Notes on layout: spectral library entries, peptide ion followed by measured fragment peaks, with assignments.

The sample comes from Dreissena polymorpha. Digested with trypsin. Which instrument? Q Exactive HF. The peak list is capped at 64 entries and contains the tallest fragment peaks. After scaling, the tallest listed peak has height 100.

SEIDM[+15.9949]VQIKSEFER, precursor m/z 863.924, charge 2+
Mz: 120.081 rel: 13 ion: F immonium
Mz: 127.087 rel: 9
Mz: 129.102 rel: 100
Mz: 136.076 rel: 12
Mz: 138.055 rel: 8
Mz: 147.113 rel: 8
Mz: 175.119 rel: 50 ion: y(1)
Mz: 178.053 rel: 7
Mz: 185.091 rel: 7
Mz: 186.088 rel: 11
Mz: 189.087 rel: 20 ion: a(2)
Mz: 199.071 rel: 8 ion: b(2)-H2O
Mz: 217.081 rel: 50 ion: b(2)
Mz: 240.134 rel: 25
Mz: 244.165 rel: 10
Mz: 248.150 rel: 7
Mz: 261.160 rel: 8
Mz: 263.069 rel: 8 ion: int DM[+15.9949]
Mz: 266.159 rel: 8
Mz: 275.172 rel: 34
Mz: 330.165 rel: 21 ion: b(3)
Mz: 344.196 rel: 11
Mz: 362.204 rel: 23
Mz: 390.199 rel: 25
Mz: 445.190 rel: 9 ion: b(4)
Mz: 451.228 rel: 8 ion: y(3)
Mz: 503.283 rel: 10
Mz: 518.772 rel: 7 ion: y(8) 2+
Mz: 590.325 rel: 9
Mz: 604.330 rel: 26
Mz: 609.825 rel: 10
Mz: 667.306 rel: 41 ion: y(5)
Mz: 728.350 rel: 8
Mz: 755.876 rel: 8 ion: y(12) 2+
Mz: 795.399 rel: 54 ion: y(6)
Mz: 815.418 rel: 11
Mz: 831.920 rel: 29 ion: parent-CH4SO 2+
Mz: 904.422 rel: 8
Mz: 908.480 rel: 49 ion: y(7)
Mz: 957.421 rel: 10
Mz: 1019.508 rel: 12 ion: y(8)-NH3
Mz: 1036.535 rel: 74 ion: y(8)
Mz: 1079.525 rel: 11
Mz: 1080.521 rel: 13
Mz: 1105.559 rel: 8
Mz: 1135.602 rel: 32 ion: y(9)
Mz: 1154.576 rel: 11
Mz: 1176.602 rel: 9
Mz: 1218.633 rel: 22
Mz: 1333.664 rel: 24 ion: y(11)-CH4SO
Mz: 1397.677 rel: 9 ion: y(11)
Mz: 1418.755 rel: 11
Reliability: 99%

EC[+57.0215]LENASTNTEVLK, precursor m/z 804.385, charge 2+
Mz: 127.087 rel: 21
Mz: 129.066 rel: 56
Mz: 129.102 rel: 58 ion: y(1)-H2O
Mz: 130.086 rel: 13 ion: y(1)-NH3
Mz: 136.076 rel: 25
Mz: 147.077 rel: 34
Mz: 147.113 rel: 45 ion: y(1)
Mz: 175.119 rel: 10
Mz: 179.049 rel: 7
Mz: 181.060 rel: 8
Mz: 186.086 rel: 8 ion: int NA
Mz: 199.071 rel: 11
Mz: 213.138 rel: 29
Mz: 213.163 rel: 10
Mz: 216.098 rel: 10 ion: int TN
Mz: 234.146 rel: 7
Mz: 243.134 rel: 36 ion: int LE
Mz: 244.073 rel: 12
Mz: 246.127 rel: 8 ion: int C[+57.0215]L-CO
Mz: 260.196 rel: 25 ion: y(2)
Mz: 262.086 rel: 9 ion: a(2)
Mz: 266.123 rel: 9
Mz: 272.069 rel: 100 ion: b(2)-H2O
Mz: 274.121 rel: 10 ion: int C[+57.0215]L
Mz: 290.080 rel: 89 ion: b(2)
Mz: 294.144 rel: 32
Mz: 297.120 rel: 12
Mz: 312.156 rel: 24
Mz: 357.164 rel: 12
Mz: 359.263 rel: 24 ion: y(3)
Mz: 385.153 rel: 47 ion: b(3)-H2O
Mz: 386.163 rel: 7
Mz: 403.163 rel: 29 ion: b(3)
Mz: 433.241 rel: 10
Mz: 444.209 rel: 8 ion: int NTEV
Mz: 488.306 rel: 8 ion: y(4)
Mz: 562.290 rel: 9
Mz: 589.355 rel: 21 ion: y(5)
Mz: 699.276 rel: 12 ion: b(6)-H2O
Mz: 703.402 rel: 21 ion: y(6)
Mz: 734.333 rel: 36
Mz: 786.354 rel: 22
Mz: 833.402 rel: 25
Mz: 891.478 rel: 70 ion: y(8)
Mz: 962.519 rel: 56 ion: y(9)
Mz: 1059.533 rel: 9 ion: y(10)-NH3
Mz: 1076.560 rel: 60 ion: y(10)
Mz: 1187.603 rel: 8
Mz: 1188.573 rel: 12 ion: y(11)-NH3
Mz: 1205.589 rel: 38 ion: y(11)
Mz: 1318.682 rel: 24 ion: y(12)
Reliability: 99%

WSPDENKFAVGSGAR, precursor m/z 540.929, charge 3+
Mz: 120.081 rel: 100 ion: F immonium
Mz: 127.087 rel: 10
Mz: 129.102 rel: 93 ion: int VG-CO
Mz: 130.065 rel: 80
Mz: 130.086 rel: 22
Mz: 132.081 rel: 25
Mz: 136.076 rel: 19
Mz: 138.055 rel: 30
Mz: 143.119 rel: 9
Mz: 147.112 rel: 23
Mz: 155.082 rel: 11
Mz: 156.081 rel: 31
Mz: 157.097 rel: 11 ion: int VG
Mz: 158.093 rel: 10 ion: y(1)-NH3
Mz: 159.077 rel: 6
Mz: 159.091 rel: 74 ion: W immonium
Mz: 170.060 rel: 30
Mz: 173.129 rel: 10
Mz: 174.091 rel: 12
Mz: 175.119 rel: 37 ion: y(1)
Mz: 183.092 rel: 10
Mz: 183.113 rel: 12
Mz: 185.092 rel: 18 ion: int SP
Mz: 187.087 rel: 6
Mz: 201.102 rel: 11
Mz: 201.123 rel: 19
Mz: 212.929 rel: 18
Mz: 213.087 rel: 33 ion: int PD
Mz: 217.081 rel: 10 ion: int DE-CO
Mz: 226.118 rel: 16
Mz: 228.113 rel: 16
Mz: 229.097 rel: 10
Mz: 243.146 rel: 9 ion: int NK
Mz: 245.077 rel: 6 ion: int DE
Mz: 246.124 rel: 18 ion: a(2)
Mz: 253.165 rel: 6
Mz: 257.092 rel: 40
Mz: 274.119 rel: 15 ion: b(2)
Mz: 294.183 rel: 5
Mz: 303.177 rel: 10 ion: y(3)
Mz: 342.129 rel: 16 ion: int PDE
Mz: 385.136 rel: 14
Mz: 387.691 rel: 10
Mz: 390.209 rel: 14 ion: y(4)
Mz: 447.231 rel: 98 ion: y(5)
Mz: 456.172 rel: 14 ion: int PDEN
Mz: 528.792 rel: 14
Mz: 546.300 rel: 57 ion: y(6)
Mz: 560.298 rel: 17
Mz: 577.328 rel: 6
Mz: 578.339 rel: 10
Mz: 584.270 rel: 6 ion: int PDENK
Mz: 617.337 rel: 89 ion: y(7)
Mz: 644.333 rel: 6
Mz: 672.332 rel: 12
Mz: 674.336 rel: 15 ion: y(13) 2+
Mz: 764.405 rel: 93 ion: y(8)
Mz: 802.383 rel: 12
Mz: 825.371 rel: 13
Mz: 862.486 rel: 13
Mz: 863.466 rel: 6
Mz: 892.505 rel: 18 ion: y(9)
Mz: 1006.545 rel: 16 ion: y(10)
Mz: 1250.611 rel: 10 ion: y(12)
Reliability: 99%